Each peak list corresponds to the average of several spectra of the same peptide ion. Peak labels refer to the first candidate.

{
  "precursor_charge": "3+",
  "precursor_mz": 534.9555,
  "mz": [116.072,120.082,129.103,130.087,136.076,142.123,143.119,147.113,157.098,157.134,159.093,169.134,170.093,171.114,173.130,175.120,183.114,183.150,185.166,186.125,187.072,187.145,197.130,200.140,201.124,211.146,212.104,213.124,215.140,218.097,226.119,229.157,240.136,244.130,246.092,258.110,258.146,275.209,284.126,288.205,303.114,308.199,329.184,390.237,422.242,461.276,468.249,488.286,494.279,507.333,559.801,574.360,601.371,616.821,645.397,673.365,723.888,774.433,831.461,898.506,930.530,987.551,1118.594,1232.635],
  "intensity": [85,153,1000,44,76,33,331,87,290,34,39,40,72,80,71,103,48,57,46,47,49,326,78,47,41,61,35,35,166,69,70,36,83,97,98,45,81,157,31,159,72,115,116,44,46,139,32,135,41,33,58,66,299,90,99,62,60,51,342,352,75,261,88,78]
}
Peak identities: 129.103 is a1, 831.461 is y8, 187.145 is TL-CO internal, 157.098 is b1, 987.551 is y10, 215.140 is TL internal, 275.209 is y2, 461.276 is y4, 329.184 is TLN internal, 645.397 is y6, 246.092 is NM internal, 244.130 is DK internal, 616.821 is y12^2, 1118.594 is y11, 147.113 is y1, 240.136 is b2-H2O, 258.146 is b2, 1232.635 is y12, 197.130 is TL-H2O internal, 930.530 is y9, 303.114 is NMG internal, 218.097 is NM-CO internal, 574.360 is y5, 673.365 is y13^2, 723.888 is y14^2, 559.801 is y11^2, 774.433 is y7, 187.072 is GE internal, 258.110 is GEA internal, 130.087 is y1-NH3, 390.237 is y3, 494.279 is y10^2, 468.249 is b4-NH3
Interpretation: [Carbamyl]-ITLNMGVGEAIADKK [almost certain, 99%]
Modified residues: carbamylation on the N-terminus
Molecular formula: C68H119N19O23S
Calculated monoisotopic mass: 1601.8447 Da
Intensity explained: 61%
Bond coverage: 14 of 14
Taxon: Escherichia coli
Residues the ladder does not order: none

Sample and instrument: This one is from Escherichia coli. Which fragmentation method? HCD.